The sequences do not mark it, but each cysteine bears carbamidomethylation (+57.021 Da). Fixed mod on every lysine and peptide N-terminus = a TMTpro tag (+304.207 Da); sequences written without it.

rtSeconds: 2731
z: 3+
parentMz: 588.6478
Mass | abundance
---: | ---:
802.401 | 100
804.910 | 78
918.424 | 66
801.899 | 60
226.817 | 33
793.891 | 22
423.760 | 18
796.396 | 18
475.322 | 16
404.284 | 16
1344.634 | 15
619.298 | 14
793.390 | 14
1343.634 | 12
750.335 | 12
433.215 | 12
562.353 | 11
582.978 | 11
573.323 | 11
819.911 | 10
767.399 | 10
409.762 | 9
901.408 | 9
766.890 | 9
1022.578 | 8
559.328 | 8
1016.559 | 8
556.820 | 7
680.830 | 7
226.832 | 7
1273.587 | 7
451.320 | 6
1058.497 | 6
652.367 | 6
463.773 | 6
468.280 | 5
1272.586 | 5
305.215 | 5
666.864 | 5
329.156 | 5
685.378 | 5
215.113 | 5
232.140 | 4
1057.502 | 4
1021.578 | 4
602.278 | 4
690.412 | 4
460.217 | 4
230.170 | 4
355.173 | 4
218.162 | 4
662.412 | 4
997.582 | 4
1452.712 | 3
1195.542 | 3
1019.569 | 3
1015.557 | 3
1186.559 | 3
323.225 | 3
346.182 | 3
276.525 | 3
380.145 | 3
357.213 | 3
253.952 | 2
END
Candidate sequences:
1. VASQRPAMWSNGR - firm
Modified residues: only the fixed ones | Theoretical neutral mass: 1762.9222 Da | Backbone bonds with an ion: 10 of 12 | Species: Bdellovibrio bacteriovorus | Precursor neutral mass: 1762.922 Da
Peak labels:
- y2, 232.140
- y3, 346.182
- y4, 433.215
- y5, 619.298
- y6, 750.335
- y8, 918.424
- y12^2, 680.830
- b1, 404.284
- b2, 475.322
- b3, 562.353
- b4, 690.412
- b5^2, 423.760
- b8^2, 573.323
- b11^2, 766.890
- y2-NH3, 215.113
- y3-NH3, 329.156
- y8-NH3, 901.408
- y9-NH3, 1057.502
- y11-NH3, 1272.586
- y12-NH3, 1343.634
- b6-NH3^2, 463.773
- b7-NH3, 997.582
- a4, 662.412
- precursor-NH3^3, 582.978
- intact tag, 305.215
- b11^2 isotope, 767.399
- y11-NH3 isotope, 1273.587
- y12-NH3 isotope, 1344.634

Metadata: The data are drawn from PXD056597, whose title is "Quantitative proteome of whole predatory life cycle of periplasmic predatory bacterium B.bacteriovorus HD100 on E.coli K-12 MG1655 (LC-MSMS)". Derived from Bdellovibrio bacteriovorus HD100. Experimental condition: strain: HD100 and K-12 MG1655; material: cell pellet; genotype: wild type; medium: Ca/HEPES buffer. Protein digestion was performed with trypsin. Spectra were acquired on Orbitrap Fusion Lumos.